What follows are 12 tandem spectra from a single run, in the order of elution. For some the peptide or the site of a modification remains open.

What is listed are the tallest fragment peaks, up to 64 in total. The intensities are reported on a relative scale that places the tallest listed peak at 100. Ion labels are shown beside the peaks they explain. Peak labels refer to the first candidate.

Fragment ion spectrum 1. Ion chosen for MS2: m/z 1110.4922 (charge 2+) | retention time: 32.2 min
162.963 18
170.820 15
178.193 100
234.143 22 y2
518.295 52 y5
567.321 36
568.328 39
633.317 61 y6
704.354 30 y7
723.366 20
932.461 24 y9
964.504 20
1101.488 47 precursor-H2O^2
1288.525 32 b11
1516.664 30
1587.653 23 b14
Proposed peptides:
  QAQQDRDEMADEVAN[Deamidated]GNLSK	0.90
Precursor mass error: -2.8 ppm
Cleavages seen: 5 of 19
Protein: Myosin-14 (MYH14, Q7Z406)
Order not fixed by the main ion series: Q1-D11, E12-V13, G16-L18, S19-K20

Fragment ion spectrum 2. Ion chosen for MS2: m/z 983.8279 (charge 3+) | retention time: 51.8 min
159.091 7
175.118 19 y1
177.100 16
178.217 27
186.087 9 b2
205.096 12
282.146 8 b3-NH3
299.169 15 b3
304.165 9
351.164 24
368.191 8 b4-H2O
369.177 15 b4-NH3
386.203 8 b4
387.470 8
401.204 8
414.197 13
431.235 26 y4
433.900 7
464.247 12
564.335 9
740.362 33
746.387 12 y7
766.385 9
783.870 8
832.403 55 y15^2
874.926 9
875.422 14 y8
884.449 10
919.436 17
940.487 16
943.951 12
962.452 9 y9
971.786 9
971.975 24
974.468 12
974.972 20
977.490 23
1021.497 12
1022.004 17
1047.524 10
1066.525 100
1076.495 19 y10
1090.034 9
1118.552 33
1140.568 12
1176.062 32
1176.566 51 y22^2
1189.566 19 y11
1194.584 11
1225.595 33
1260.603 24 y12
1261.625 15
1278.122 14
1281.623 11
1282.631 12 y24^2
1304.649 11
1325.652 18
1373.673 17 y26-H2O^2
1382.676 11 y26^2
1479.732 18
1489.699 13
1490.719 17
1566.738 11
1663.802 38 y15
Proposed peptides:
  QGLSLVNGHVGHSHH[Oxidation]LALNSELSDQAGR	0.10
  QGLSLVNGHVGHSH[Oxidation]HLALNSELSDQAGR	0.10
  QGLSLVNGH[Oxidation]VGHSHHLALNSELSDQAGR	0.10
  QGLSLVNGHVGH[Oxidation]SHHLALNSELSDQAGR	0.10
The fragments leave the site open.

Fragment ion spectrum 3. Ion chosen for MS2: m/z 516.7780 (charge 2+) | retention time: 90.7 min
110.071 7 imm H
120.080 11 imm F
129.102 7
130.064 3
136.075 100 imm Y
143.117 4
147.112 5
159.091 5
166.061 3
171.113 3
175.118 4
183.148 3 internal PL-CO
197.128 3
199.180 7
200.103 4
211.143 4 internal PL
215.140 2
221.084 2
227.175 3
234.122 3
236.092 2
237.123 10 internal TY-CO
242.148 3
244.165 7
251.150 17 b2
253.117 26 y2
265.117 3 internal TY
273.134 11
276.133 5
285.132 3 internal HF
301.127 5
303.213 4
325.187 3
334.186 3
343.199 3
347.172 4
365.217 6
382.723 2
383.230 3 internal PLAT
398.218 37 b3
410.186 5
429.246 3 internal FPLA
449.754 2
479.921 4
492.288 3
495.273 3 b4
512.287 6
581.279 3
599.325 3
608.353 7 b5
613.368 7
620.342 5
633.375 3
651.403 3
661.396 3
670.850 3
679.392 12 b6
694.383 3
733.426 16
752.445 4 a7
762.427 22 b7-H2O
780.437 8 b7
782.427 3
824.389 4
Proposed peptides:
  IHFPLATYA	0.99
Precursor mass error: -2.5 ppm
Cleavages seen: 6 of 8
Specificity: one end was not made by the enzyme
Order not fixed by the main ion series: I1-H2, Y8-A9

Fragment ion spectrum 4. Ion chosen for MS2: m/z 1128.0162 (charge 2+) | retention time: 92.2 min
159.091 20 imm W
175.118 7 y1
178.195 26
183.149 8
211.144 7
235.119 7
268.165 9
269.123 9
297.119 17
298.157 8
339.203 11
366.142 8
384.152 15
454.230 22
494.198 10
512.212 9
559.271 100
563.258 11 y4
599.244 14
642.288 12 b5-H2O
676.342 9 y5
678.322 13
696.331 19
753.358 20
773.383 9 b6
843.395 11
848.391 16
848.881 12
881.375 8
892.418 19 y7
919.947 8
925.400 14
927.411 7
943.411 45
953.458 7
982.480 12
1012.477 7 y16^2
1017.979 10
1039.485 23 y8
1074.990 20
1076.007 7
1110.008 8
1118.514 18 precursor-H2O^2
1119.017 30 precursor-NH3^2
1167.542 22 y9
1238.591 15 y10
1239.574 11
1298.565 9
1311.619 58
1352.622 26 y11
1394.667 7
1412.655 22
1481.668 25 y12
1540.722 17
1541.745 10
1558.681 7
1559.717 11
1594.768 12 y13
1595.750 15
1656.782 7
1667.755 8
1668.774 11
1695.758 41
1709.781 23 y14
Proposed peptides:
  ETWKDLENAQFSEIQMER selected as M+1	0.90
Cleavages seen: 12 of 17
Protein: Thiol S-methyltransferase TMT1B (TMT1B, Q6UX53)
Order not fixed by the main ion series: E1-T2, W3-K4, S12-E13, Q15-E17

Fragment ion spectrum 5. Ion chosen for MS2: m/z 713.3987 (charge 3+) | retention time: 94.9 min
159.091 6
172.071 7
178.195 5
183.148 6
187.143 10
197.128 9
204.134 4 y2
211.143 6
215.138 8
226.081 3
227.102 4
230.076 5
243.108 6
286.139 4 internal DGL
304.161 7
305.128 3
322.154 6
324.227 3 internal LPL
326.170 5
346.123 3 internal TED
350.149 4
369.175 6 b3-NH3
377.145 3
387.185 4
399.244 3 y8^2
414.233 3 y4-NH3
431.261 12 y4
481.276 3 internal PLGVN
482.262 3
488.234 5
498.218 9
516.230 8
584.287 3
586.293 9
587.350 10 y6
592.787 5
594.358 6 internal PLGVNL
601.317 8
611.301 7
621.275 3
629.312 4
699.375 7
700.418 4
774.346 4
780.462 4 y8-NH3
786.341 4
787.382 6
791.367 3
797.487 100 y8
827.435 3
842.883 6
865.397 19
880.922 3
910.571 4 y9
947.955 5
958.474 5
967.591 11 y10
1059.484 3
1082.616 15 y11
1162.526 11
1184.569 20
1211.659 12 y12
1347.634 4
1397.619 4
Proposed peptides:
  QQ[Deamidated]KQAKLTEDGLPLGVNLGK	0.60
  Q[Deamidated]QKQAKLTEDGLPLGVNLGK	0.20
  QQKQ[Deamidated]AKLTEDGLPLGVNLGK	0.10
Protein: Dihydroorotate dehydrogenase (quinone), mitochondrial (DHODH, Q02127)

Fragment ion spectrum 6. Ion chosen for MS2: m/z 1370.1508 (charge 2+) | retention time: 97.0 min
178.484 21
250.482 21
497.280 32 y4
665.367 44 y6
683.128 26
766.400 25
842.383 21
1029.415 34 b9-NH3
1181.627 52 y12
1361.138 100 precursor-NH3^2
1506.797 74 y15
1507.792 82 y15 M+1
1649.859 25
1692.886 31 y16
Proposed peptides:
  QNAHFSTMEWPIDGGTSLTPAPPQR selected as M+1	0.60

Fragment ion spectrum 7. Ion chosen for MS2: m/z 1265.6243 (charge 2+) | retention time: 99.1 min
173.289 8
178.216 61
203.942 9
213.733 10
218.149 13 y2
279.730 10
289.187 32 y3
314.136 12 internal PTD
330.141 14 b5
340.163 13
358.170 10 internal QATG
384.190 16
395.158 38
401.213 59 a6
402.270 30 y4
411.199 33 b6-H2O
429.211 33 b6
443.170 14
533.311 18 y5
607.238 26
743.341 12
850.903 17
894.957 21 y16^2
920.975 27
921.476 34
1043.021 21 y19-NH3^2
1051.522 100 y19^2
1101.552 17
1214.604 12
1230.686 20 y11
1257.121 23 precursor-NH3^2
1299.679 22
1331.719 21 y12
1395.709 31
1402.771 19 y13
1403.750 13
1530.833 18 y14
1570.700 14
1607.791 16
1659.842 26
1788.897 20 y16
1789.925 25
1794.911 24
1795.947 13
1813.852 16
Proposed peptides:
  ASGGGVPTDEEQATGLEREIMLAAK	0.99
Precursor mass error: -1.6 ppm
Cleavages seen: 11 of 24
Protein: Cytochrome c oxidase subunit 5B, mitochondrial (COX5B, P10606)
Specificity: one end was not made by the enzyme
Order not fixed by the main ion series: A1-G5, P7-D9, G15-I20, A24-K25

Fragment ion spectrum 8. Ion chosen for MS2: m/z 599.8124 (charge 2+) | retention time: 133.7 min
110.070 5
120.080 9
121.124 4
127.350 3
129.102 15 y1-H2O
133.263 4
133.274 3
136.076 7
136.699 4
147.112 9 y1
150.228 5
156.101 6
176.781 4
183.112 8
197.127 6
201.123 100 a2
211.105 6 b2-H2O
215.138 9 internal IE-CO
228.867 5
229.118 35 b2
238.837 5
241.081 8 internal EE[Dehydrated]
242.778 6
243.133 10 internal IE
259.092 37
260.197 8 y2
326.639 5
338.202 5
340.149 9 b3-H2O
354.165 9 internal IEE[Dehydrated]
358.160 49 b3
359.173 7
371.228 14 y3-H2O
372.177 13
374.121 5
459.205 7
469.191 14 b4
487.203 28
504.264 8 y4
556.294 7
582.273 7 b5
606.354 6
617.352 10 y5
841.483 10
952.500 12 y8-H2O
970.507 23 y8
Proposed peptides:
  DIEE[Dehydrated]IIDELK	0.60
  DIE[Dehydrated]EIIDELK	0.20
The fragments leave the site open.

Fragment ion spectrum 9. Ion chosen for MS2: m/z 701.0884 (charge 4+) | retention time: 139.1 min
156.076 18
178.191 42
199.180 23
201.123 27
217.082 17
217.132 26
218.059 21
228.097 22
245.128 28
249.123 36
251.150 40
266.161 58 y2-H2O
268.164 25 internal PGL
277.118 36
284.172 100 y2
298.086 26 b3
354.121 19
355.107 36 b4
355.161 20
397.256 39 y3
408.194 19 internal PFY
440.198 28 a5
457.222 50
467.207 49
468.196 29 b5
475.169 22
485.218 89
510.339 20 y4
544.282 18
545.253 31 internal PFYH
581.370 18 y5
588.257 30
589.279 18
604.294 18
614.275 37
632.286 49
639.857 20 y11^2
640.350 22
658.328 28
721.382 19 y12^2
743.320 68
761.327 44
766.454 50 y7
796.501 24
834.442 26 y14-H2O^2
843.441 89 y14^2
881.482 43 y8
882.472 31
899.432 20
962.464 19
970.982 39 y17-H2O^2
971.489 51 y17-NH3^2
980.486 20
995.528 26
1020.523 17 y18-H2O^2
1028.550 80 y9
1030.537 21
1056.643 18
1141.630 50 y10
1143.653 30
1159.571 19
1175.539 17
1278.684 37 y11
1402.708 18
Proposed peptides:
  C[Pyro-carbamidomethyl]GPGLFEVGSEPFYHLFDGQALLHK	0.70

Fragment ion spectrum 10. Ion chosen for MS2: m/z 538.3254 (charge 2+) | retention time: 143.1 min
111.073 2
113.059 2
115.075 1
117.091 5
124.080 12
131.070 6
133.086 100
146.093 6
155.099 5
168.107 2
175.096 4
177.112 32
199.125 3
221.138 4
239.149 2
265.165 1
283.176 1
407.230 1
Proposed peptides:
  TASKLILSSR	0.50

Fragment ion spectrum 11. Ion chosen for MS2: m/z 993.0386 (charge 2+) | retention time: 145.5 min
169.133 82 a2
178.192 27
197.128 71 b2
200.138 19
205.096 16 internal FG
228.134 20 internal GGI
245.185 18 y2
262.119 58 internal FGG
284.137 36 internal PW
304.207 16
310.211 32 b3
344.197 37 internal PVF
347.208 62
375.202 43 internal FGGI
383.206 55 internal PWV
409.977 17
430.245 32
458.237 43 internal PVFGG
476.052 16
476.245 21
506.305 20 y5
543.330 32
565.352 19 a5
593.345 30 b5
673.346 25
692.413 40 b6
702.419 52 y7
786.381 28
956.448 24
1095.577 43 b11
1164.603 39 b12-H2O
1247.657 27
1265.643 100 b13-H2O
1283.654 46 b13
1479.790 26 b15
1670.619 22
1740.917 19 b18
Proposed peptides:
  VPIPWVSGTSASTPVFGGIL	0.90
Precursor mass error: -2.2 ppm
Cleavages seen: 8 of 19
Protein: Tripeptidyl-peptidase 1 (TPP1, O14773)
Specificity: one end was not made by the enzyme
Order not fixed by the main ion series: V1-P2, P4-W5, S7-A11, S12-T13, P14-V15, F16-G18

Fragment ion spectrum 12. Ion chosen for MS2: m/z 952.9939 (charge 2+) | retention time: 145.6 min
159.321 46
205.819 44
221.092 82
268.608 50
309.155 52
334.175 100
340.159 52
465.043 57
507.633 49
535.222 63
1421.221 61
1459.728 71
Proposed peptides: no confident match

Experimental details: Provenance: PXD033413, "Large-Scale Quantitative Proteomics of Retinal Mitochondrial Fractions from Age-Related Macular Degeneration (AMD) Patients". The analysed material came from Homo sapiens. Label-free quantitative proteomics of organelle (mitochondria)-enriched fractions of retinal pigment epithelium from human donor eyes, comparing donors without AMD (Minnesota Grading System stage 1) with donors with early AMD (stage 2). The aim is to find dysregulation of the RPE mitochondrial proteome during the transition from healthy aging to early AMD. Sample conditions: material: retinal pigment epithelium, organelle-enriched fraction; clinical group: early AMD (Minnesota Grading System stage 2). Peptides were produced with trypsin as the protease. The instrument was Orbitrap Fusion Lumos.